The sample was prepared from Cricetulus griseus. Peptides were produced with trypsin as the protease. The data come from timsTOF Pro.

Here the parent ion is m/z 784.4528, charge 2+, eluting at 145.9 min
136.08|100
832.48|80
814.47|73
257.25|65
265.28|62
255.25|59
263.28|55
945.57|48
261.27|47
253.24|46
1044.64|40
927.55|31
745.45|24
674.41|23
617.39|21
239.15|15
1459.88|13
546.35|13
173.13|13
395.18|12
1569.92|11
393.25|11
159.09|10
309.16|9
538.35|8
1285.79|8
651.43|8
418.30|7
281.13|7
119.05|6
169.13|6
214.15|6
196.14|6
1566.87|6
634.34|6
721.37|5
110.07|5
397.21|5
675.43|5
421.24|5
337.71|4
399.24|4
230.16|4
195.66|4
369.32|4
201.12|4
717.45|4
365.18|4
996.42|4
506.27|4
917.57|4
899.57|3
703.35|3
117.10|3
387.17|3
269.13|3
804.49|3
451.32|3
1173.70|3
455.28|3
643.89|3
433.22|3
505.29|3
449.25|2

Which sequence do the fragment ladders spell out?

The uncharged mass of the precursor at m/z 784.4528 (2+) is 1566.891 Da.

Take a proton (1.007) as the start and read the b series from the N-terminus:
b1 418.30: +417.29 = L/I with the terminal +304.21
b2 546.35: +128.05 = Q
b3 617.39: +71.04 = A
b4 674.41: +57.02 = G
b5 745.45: +71.04 = A
b6 832.48: +87.03 = S
b7 945.57: +113.09 = L/I
b8 1044.64: +99.07 = V
b10 1285.79: +241.15 = a gap (could be L/I + Q, in either order)
What remains between the final b ion and the whole peptide (MH+, less water)? 264.10 = a gap (could be T + Y, in either order)

From these steps alone: [+304.2071]-LQAGASLV{241.15}{264.10}. Each L may be isoleucine.

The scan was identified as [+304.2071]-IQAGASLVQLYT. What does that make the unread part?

- QL: calculated 241.143, observed 241.15
- YT: calculated 264.111, observed 264.10
Total: 1566.894 Da calculated, 1566.891 Da from the precursor.

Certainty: 99%
Assigned peaks: Y immonium (136.08), SL internal (201.12), b1 (418.30), b2 (546.35), b3 (617.39), b4 (674.41), b5 (745.45), a6 (804.49), b6-H2O (814.47), b6 (832.48), a7 (917.57), b7-H2O (927.55), b7 (945.57), b8 (1044.64), b10 (1285.79)